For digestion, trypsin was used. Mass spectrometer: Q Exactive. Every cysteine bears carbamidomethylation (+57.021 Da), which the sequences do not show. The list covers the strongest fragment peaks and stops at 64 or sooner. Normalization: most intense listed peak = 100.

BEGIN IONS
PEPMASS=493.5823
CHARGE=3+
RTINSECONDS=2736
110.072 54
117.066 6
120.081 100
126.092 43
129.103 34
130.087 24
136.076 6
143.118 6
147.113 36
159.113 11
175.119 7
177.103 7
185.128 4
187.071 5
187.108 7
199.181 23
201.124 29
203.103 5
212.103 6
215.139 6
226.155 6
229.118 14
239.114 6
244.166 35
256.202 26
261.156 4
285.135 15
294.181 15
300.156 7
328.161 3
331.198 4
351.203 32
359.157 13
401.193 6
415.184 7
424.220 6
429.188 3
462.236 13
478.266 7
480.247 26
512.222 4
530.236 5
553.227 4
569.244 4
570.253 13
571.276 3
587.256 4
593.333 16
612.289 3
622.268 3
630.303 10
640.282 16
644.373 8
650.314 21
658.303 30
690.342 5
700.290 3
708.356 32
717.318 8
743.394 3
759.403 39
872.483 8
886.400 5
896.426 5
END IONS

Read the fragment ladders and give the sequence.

The precursor ion (m/z 493.5823, charge 3+) has a neutral mass of 1477.725 Da.

y series, reading in from the C-terminus, initial value water plus a proton (19.018):
y1 147.113: +128.095 = K
y2 294.181: +147.068 = F
y3 351.203: +57.022 = G
y4 480.247: +129.044 = E
y5 593.333: +113.086 = L/I
y6 708.356: +115.023 = D
How far from the last y ion to MH+? 770.38 = a gap that this step does not resolve

b series, N-terminal residue first, counted from a proton (1.007):
b? 429.188: +428.181 = a gap that this step does not resolve
b? 530.236: +101.048 = T
b? 587.256: +57.020 = G
b? 658.303: +71.047 = A
b? 886.400: +228.097 = a gap consistent with D + L/I, or E + V, or M + P, or N + N

Between the cleavages of b 658.303 and y 708.356, by the precursor mass: 113.08 = L/I

That gives [428.181 Da]TGALDLEGFK; these steps do not settle the rest. Leu and Ile weigh the same, so both are written L.

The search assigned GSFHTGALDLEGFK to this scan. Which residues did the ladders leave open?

The gap of 428.181 is GSFH, calculated 428.181.
Total: 1477.720 Da calculated, 1477.725 Da from the precursor.

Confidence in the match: 0.99
Annotated peaks: imm(F) (120.081) | imm(H) (110.072) | y1 (147.113) | y1-H2O (129.103) | y6 (708.356) | y3 (351.203) | b7 (658.303) | int. LD-CO (201.124) | y4 (480.247) | y1-NH3 (130.087) | y5 (593.333) | b7-H2O (640.282) | y2 (294.181) | int. FH (285.135) | int. LD (229.118) | y4-H2O (462.236) | a7 (630.303) | int. DLEG (415.184) | int. ALD (300.156) | int. HT (239.114) | a4 (401.193) | a2 (117.066) | b5 (530.236) | b9 (886.400) | int. EG (187.071) | y6-H2O (690.342) | b6 (587.256) | int. AL (185.128) | b5-H2O (512.222) | b6-H2O (569.244) | b4 (429.188)
Probable second peptide in the scan: KDDPNFLGDFSPK, charge 3, m/z 493.91; its peaks: y2 (244.166) | y3 (331.198) | b3 (359.157) | y4 (478.266) | b5 (570.253) | y6 (650.314) | b6 (717.318)